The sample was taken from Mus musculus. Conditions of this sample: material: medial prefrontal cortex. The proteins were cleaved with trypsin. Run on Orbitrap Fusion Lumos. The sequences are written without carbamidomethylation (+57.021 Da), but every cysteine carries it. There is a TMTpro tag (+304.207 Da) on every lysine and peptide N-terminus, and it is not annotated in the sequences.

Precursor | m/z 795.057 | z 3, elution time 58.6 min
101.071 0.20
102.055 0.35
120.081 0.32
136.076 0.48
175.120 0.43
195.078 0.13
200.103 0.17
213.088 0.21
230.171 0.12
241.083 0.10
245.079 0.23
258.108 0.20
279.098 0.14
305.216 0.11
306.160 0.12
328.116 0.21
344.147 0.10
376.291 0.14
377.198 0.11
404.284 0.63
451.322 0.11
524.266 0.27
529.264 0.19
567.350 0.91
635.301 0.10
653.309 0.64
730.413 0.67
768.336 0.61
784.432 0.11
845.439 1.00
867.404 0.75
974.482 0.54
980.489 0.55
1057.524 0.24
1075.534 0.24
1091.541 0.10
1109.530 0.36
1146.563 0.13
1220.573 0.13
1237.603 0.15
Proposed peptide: VYYDETAQEIVDEFAMR (confident)
PTMs: only the fixed ones; Explained intensity: 90%; Backbone bonds with an ion: 16 of 16
Fragment annotation: 101.071 (imm Q) | 102.055 (imm E) | 120.081 (imm F) | 136.076 (imm Y) | 175.120 (y_1) | 200.103 (int(AQ)) | 245.079 (int(DE)) | 258.108 (int(QE)) | 279.098 (int(YD)) | 305.216 (cleaved tag) | 306.160 (y_2) | 344.147 (int(VDE)) | 376.291 (a_1) | 377.198 (y_3) | 404.284 (b_1) | 524.266 (y_4) | 567.350 (b_2) | 635.301 (y_5-H2O) | 653.309 (y_5) | 730.413 (b_3) | 768.336 (y_6) | 845.439 (b_4) | 867.404 (y_7) | 974.482 (b_5) | 980.489 (y_8) | 1057.524 (b_6-H2O) | 1075.534 (b_6) | 1109.530 (y_9) | 1146.563 (b_7) | 1220.573 (y_10-NH3) | 1237.603 (y_10)